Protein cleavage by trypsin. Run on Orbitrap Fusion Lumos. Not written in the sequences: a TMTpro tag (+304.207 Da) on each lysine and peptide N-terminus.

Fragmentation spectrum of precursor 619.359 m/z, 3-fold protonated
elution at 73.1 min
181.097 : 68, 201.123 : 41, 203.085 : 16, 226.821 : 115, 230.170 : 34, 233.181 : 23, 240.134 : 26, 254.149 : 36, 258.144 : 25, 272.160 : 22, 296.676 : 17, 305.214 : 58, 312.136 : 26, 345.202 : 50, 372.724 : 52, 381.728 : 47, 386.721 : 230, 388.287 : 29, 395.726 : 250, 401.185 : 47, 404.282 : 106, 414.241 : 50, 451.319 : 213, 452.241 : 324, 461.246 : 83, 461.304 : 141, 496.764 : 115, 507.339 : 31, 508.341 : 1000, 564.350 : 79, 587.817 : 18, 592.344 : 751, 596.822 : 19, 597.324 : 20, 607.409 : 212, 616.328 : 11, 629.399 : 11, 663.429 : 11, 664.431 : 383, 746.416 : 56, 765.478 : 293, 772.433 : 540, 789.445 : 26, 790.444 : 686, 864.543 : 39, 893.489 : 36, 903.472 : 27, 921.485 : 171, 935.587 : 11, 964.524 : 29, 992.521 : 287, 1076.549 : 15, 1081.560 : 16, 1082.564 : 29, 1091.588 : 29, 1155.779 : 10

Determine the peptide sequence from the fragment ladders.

Precursor (3+) at m/z 619.359: neutral mass 1855.055 Da.

y-ion series, C-terminus onward, starting at 19.018 (water plus a proton):
y1 451.319: +432.301 = K(+304.21)
y2 508.341: +57.022 = G
y3 607.409: +99.068 = V
y4 664.431: +57.022 = G
y5 765.478: +101.047 = T
y6 864.543: +99.065 = V
y7 935.587: +71.044 = A
Last y ion to whole peptide (MH+): 920.48 = unidentified residues

b series, N-terminal end first, starting from the mass of a proton (1.007):
b1 404.282: +403.275 = V with the terminal +304.21
b2 461.304: +57.022 = G
b3 592.344: +131.040 = M
b5 790.444: +198.100 = tentatively P + T, order unknown
b6 921.485: +131.041 = M
b7 992.521: +71.036 = A
b8 1091.588: +99.067 = V

Together the steps give VGM[198.100]MAVTGVGK, with each open stretch written as its mass.

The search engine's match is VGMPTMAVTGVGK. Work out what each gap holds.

The gap of 198.100 is PT, calculated 198.100.
Calculated mass 1855.056 Da; observed 1855.055 Da.

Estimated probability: 0.99
Interpreted peaks: 201.123 -> int VT, 203.085 -> int MA, 240.134 -> int VTG-H2O, 254.149 -> int AVT-H2O, 258.144 -> int VTG, 272.160 -> int AVT, 305.214 -> tag ion, 401.185 -> int PTMA, 404.282 -> b1, 451.319 -> y1, 461.304 -> b2, 508.341 -> y2, 564.350 -> a3, 592.344 -> b3, 607.409 -> y3, 664.431 -> y4, 765.478 -> y5, 772.433 -> b5-H2O, 790.444 -> b5, 864.543 -> y6, 893.489 -> a6, 903.472 -> b6-H2O, 921.485 -> b6, 935.587 -> y7, 964.524 -> a7, 992.521 -> b7, 1091.588 -> b8